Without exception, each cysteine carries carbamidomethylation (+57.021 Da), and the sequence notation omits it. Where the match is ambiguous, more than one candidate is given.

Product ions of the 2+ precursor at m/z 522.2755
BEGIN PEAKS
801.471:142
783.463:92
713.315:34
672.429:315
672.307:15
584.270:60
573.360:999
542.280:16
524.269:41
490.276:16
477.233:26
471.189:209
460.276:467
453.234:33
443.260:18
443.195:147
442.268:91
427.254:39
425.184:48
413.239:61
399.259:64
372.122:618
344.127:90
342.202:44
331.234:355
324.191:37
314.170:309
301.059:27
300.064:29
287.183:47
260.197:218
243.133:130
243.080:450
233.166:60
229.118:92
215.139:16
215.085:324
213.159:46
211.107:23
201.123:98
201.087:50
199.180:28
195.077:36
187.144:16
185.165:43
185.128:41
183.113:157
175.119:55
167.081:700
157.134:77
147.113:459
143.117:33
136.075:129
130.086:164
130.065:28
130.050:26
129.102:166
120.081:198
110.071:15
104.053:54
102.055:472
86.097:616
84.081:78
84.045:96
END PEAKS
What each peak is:
147.113 y(1) +K
260.197 y(2) +I
331.234 y(3) +A
460.276 y(4) +E
573.360 y(5) +L
287.183 y(5) 2+
672.429 y(6) +V
801.471 y(7) +E
243.080 b(2) +(-17.03)-QM
372.122 b(3) +E
471.189 b(4) +V
584.270 b(5) +L
713.315 b(6) +E
129.102 y(1)-H2O
130.086 y(1)-NH3
442.268 y(4)-H2O
783.463 y(7)-H2O
84.045 a(1)
215.085 a(2)
344.127 a(3)
443.195 a(4)
157.134 internal AI-CO
185.128 internal AI
185.165 internal VL-CO
201.087 internal EA
201.123 internal EV-CO
211.107 internal EV-H2O
213.159 internal VL
215.139 internal LE-CO
229.118 internal EV
243.133 internal LE
314.170 internal LEA
324.191 internal EVL-H2O
342.202 internal EVL
413.239 internal VLEA
427.254 internal LEAI
84.081 imm(K-NH3)
86.097 imm(L/I)
102.055 imm(E)
104.053 imm(M)
Proposed peptide: (-17.03)-QMEVLEAIK
Chance of being right: 0.99
Modifications: cyclisation to pyroglutamate on the N-terminus
Chemical formula: C46H78N10O15S
Theoretical neutral mass: 1042.5369 Da
Mass error: -0.4 ppm
Cleavages seen: 7 of 8
Neutral mass: 1042.536 Da
Stretches of unproven order: Q1-M2

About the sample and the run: Protease: trypsin.